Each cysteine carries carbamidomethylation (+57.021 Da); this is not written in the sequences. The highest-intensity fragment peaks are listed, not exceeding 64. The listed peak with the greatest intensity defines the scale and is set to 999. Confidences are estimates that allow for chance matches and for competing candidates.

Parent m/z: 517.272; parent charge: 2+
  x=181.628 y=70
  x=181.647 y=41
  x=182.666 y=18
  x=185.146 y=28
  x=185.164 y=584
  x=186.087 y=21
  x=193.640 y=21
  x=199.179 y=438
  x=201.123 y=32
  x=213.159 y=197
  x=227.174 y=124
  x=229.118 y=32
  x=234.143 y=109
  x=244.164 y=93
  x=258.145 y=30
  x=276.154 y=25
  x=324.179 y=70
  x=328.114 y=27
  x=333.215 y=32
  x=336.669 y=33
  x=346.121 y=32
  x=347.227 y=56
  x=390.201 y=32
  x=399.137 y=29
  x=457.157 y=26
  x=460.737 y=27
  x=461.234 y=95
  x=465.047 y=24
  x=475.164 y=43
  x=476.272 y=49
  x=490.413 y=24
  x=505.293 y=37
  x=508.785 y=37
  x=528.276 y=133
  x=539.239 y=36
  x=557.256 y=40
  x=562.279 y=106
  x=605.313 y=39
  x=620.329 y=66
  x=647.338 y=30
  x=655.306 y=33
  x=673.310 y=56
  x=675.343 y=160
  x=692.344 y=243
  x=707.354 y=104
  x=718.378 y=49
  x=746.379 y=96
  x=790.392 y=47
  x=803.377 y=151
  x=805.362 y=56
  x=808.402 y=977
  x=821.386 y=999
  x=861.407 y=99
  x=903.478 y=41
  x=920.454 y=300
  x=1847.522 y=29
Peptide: IVESEELSK
Assignment confidence: secure
Could also be: none in contention
PTMs: none
Formula: C44H76N10O18
Monoisotopic mass: 1032.5339 Da
Matched intensity: 45%
Backbone bonds with an ion: 7 of 8
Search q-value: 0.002
Organism: Saccharomyces cerevisiae
Neutral mass: 1032.529 Da
Specificity: one end was not made by the enzyme
Fragment ions: {"234.14": "y2+", "347.23": "y3+", "476.27": "y4+", "605.31": "y5+", "692.34": "y6+", "821.39": "y7+", "920.45": "y8+", "460.74": "y8++", "213.16": "b2+", "803.38": "y7-H2O+", "185.16": "a2+", "201.12": "int(LS)", "229.12": "int(VE)", "328.11": "int(ESE-H2O)", "346.12": "int(ESE)", "475.16": "int(ESEE)"}

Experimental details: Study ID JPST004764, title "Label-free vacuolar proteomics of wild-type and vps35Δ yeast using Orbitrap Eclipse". The sample material stems from Saccharomyces cerevisiae. The sample: strain: BY4741; material: isolated vacuoles; genotype: vps35 deletion; time: stationary phase. The digest was prepared with trypsin. Run on Orbitrap Eclipse, fragmented with HCD.